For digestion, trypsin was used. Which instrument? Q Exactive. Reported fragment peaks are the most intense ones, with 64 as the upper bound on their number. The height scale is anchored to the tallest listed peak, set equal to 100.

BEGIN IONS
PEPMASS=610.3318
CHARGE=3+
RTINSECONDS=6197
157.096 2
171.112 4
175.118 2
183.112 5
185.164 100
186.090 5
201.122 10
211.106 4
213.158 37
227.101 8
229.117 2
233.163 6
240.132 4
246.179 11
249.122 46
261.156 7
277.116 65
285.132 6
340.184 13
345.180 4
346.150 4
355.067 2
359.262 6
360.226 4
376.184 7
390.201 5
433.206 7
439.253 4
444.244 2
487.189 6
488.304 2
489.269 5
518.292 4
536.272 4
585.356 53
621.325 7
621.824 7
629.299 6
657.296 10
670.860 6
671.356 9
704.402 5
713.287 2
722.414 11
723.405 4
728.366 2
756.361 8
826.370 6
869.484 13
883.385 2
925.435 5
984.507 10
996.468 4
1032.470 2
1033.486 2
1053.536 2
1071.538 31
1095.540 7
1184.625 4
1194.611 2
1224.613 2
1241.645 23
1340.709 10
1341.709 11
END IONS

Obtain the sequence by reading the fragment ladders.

Given a precursor m/z of 610.3318 and a charge of 3+, the neutral mass equals 1827.974 Da.

The y ions, taken from the C-terminus, build up from water plus a proton (19.018):
y2 246.179: +227.161 = a gap (could be K + V, in either order)
y3 359.262: +113.083 = L/I
y4 488.304: +129.042 = E
y5 585.356: +97.052 = P
y6 722.414: +137.058 = H
y7 869.484: +147.070 = F
y8 984.507: +115.023 = D
y9 1071.538: +87.031 = S
y10 1184.625: +113.087 = L/I
y11 1241.645: +57.020 = G
y12 1340.709: +99.064 = V
The gap from the last y ion to the whole peptide (MH+) is 488.27, which corresponds to residues not identified by this step

From a start of one proton (1.007), the b ions read from the N-terminal end:
b2 213.158: +212.151 = a gap (could be L/I + V, in either order)
b3 360.226: +147.068 = F
b4 489.269: +129.043 = E

What the steps support is {212.151}FEVGLSDFHPEL{227.161}; they leave the rest open. I and L are not distinguished.

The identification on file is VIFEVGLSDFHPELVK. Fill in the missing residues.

- VI: calculated 212.152, observed 212.151
- VK: calculated 227.163, observed 227.161
Peptide mass: 1827.977 Da (calculated).

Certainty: high
Fragment assignments: {"157.10": "internal-VG", "171.11": "internal-GL", "183.11": "internal-LS-H2O", "185.16": "a2", "201.12": "internal-LS", "211.11": "internal-EV-H2O", "213.16": "b2", "227.10": "internal-PE", "229.12": "internal-EV", "233.16": "internal-IF-CO", "246.18": "y2", "249.12": "internal-FE-CO", "261.16": "internal-IF", "277.12": "internal-FE", "285.13": "internal-FH", "340.18": "internal-PEL", "359.26": "y3", "360.23": "b3", "376.18": "internal-FEV", "390.20": "internal-IFE", "433.21": "internal-FEVG", "439.25": "internal-PELV", "487.19": "internal-SDFH", "488.30": "y4", "489.27": "b4", "536.27": "y9^2", "585.36": "y5", "621.33": "y11^2", "621.82": "y11^2 isotope", "670.86": "y12^2", "671.36": "y12^2 isotope", "704.40": "y6-H2O", "722.41": "y6", "869.48": "y7", "984.51": "y8", "1053.54": "y9-H2O", "1071.54": "y9", "1184.63": "y10", "1224.61": "y11-NH3", "1241.65": "y11", "1340.71": "y12", "1341.71": "y12 isotope"}